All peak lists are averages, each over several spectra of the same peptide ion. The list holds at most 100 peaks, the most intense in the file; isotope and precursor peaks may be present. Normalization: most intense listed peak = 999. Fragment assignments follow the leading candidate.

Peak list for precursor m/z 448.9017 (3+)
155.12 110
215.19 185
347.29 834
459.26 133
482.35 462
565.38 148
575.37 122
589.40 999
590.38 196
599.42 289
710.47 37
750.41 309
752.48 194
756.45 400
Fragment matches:
ion	m/z
y3+ +ATR	347.29
y5+ +LE	589.40
y6+ +Y	752.48
b6+	756.45
y4-NH3+	459.26
b5-H2O+	575.37
y5+ M+1	590.38
Top candidate: HLVDQYLEATR
Confidence: 90%
Not ruled out: none in contention
Mods: none | Formula: C59H93N17O19 | Calculated mass: 1343.6834 Da | Share of listed intensity explained: 65% | Order taken from the database: H1-Q5, L7-E8, A9-R11

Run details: The origin of the sample is Zea mays. Fragmentation: HCD. Fragment tolerance: 0.5 m/z.